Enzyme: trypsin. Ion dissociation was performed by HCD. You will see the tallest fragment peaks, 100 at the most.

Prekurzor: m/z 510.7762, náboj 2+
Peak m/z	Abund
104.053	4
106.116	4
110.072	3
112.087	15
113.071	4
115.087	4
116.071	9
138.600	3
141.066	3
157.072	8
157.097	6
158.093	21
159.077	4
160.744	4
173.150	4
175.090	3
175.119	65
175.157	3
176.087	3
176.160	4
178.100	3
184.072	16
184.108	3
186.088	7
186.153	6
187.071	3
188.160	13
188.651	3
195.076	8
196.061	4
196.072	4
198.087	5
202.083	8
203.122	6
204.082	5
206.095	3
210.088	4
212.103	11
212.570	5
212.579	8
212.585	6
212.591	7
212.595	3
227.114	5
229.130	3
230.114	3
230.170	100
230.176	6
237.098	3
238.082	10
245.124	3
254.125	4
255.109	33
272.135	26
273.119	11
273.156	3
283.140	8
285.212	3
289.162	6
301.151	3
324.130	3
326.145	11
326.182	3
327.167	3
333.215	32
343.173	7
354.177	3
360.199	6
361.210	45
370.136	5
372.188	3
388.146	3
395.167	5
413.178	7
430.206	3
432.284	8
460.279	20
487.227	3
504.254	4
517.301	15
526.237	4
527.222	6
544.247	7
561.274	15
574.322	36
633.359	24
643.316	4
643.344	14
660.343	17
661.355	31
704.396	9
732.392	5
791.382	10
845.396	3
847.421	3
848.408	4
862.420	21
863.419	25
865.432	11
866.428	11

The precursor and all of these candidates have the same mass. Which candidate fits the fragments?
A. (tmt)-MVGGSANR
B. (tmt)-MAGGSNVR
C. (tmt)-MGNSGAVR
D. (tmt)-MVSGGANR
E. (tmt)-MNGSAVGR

Which one? A, (tmt)-MVGGSANR. Matched ions (b and y): 12 for A, 3 for B, 3 for C, 9 for D and 3 for E.

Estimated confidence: 99%
Fragment ions: 104.053 [imm M]; 112.087 [imm R-NH3]; 158.093 [y1-NH3]; 175.119 [y1]; 184.072 [int GGS-H2O]; 202.083 [int GGS]; 230.170 [cleaved tag]; 255.109 [int SAN-H2O]; 272.135 [y2-NH3]; 273.119 [int SAN]; 289.162 [y2]; 301.151 [int VGGS]; 333.215 [a1]; 343.173 [y3-NH3]; 360.199 [y3]; 361.210 [b1]; 430.206 [y4-NH3]; 432.284 [a2]; 460.279 [b2]; 487.227 [y5-NH3]; 504.254 [y5]; 517.301 [b3]; 544.247 [y6-NH3]; 561.274 [y6]; 574.322 [b4]; 633.359 [a5]; 643.316 [y7-NH3]; 643.344 [b5-H2O]; 660.343 [y7]; 661.355 [b5]; 704.396 [a6]; 732.392 [b6]